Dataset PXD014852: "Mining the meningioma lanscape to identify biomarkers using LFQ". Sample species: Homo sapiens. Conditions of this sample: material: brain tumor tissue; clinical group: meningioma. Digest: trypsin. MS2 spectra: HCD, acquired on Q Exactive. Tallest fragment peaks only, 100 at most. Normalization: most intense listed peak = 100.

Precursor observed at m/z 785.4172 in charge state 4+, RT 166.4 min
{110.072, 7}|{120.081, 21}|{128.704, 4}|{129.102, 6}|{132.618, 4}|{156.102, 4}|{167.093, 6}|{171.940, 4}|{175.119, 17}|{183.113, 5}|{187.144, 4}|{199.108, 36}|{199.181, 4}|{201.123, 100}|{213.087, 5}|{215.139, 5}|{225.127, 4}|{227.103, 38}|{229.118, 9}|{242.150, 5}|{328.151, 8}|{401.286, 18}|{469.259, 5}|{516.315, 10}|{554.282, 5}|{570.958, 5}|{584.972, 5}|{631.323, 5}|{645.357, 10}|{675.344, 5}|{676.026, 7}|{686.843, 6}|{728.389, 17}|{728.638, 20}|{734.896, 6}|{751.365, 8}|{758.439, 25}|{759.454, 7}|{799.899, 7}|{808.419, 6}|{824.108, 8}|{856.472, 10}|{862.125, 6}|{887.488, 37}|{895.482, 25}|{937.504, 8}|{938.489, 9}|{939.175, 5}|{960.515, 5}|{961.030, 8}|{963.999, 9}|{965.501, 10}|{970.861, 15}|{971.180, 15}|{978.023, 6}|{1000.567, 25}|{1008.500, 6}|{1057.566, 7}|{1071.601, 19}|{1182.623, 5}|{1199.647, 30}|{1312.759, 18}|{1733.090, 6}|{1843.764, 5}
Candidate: DLPETLNELH(+57.02)LDHNKIQAIELEDLLR, tentative; or DLPETLNELHLDH(+57.02)NKIQAIELEDLLR, doubtful
Too few site-determining ions to place the modification firmly.
Neutral mass: 3137.640 Da
Peak annotations (top candidate): 110.072 [imm H], 175.119 [y1], 187.144 [int TL-CO], 199.108 [int PE-CO], 201.123 [a2], 215.139 [int TL], 227.103 [int PE], 229.118 [b2], 242.150 [int IQ], 328.151 [int PET], 401.286 [y3], 516.315 [y4], 645.357 [y5], 728.389 [y24^4+], 728.638 [y24^4+ isotope], 758.439 [y6], 824.108 [y20^3+], 887.488 [y7], 895.482 [y22^3+], 938.489 [y23^3+], 960.515 [y16^2+], 970.861 [y24^3+], 1000.567 [y8], 1008.500 [b9-NH3], 1057.566 [y17^2+], 1071.601 [y9], 1182.623 [y10-NH3], 1199.647 [y10], 1312.759 [y11]